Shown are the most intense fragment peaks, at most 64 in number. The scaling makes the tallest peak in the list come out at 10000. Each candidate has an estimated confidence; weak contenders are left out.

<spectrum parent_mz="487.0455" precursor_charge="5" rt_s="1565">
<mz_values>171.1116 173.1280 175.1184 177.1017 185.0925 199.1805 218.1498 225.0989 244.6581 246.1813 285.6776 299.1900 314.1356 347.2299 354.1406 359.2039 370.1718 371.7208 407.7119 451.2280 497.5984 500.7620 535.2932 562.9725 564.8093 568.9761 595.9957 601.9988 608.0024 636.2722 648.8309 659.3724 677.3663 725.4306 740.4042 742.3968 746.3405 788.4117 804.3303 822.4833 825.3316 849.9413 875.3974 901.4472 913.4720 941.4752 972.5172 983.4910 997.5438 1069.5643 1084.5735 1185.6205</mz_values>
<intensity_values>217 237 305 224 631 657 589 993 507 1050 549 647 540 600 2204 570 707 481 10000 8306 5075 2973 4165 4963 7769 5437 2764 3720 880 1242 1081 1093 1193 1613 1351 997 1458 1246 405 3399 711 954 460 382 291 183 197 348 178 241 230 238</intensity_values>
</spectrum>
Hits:
1) SHEPNAPGSAGIQTSEKPREGPGK, 90%
PTMs: none
Elemental formula: C101H163N33O37
Theoretical neutral mass: 2430.1888 Da
Precursor error: +1.0 ppm
Share of listed intensity explained: 11%
Cleavages seen: 9 of 23
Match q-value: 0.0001
From protein: Mitotic deacetylase associated SANT domain protein (Mideas, E9Q2I4)
Protein's organism: Mus musculus
Annotation: {"225.0989": "b2", "354.1406": "b3", "636.2722": "b6", "648.8309": "y12-17^2", "740.4042": "y7", "742.3968": "y14^2", "849.9413": "y17^2", "997.5438": "y9", "1084.5735": "y10", "1185.6205": "y11"}

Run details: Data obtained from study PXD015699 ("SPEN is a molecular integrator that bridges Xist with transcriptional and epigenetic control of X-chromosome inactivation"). Species sampled: Mus musculus. The sample: material: nuclear extract; extract: GFP-trap immunoprecipitate. Enzyme: trypsin. Spectra from Q Exactive HF-X, fragmentation method HCD.